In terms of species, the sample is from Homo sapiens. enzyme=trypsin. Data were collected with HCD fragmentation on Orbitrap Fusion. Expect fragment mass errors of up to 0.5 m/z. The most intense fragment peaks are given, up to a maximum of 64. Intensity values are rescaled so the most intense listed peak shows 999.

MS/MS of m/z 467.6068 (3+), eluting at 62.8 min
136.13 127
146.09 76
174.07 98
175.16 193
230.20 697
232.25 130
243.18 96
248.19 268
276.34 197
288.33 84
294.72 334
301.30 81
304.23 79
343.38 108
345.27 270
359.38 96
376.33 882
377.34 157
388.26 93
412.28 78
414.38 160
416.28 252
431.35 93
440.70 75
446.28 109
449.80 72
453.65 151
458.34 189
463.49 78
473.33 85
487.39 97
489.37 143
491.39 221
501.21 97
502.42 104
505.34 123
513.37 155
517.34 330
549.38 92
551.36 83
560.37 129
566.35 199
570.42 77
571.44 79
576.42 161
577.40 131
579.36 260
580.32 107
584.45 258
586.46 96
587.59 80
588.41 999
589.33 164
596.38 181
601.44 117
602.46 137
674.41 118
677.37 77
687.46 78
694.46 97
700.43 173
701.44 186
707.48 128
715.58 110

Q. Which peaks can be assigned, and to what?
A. y1 = 175.16, y2 = 232.25, y3 = 345.27, y4 = 458.34, y5 = 586.46, y6 = 700.43, b2 = 446.28, b3 = 517.34, b4 = 588.41, b4^2 = 294.72, b5 = 701.44, b4-H2O = 570.42, b7-H2O^2 = 463.49, a4 = 560.37, b4+i = 589.33

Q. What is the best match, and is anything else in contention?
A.
1. (tmt)-ESAAINQILGR 99%

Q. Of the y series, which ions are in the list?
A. y1, y2, y3, y4, y5 and y6.

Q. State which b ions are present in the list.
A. b2, b3, b4 and b5.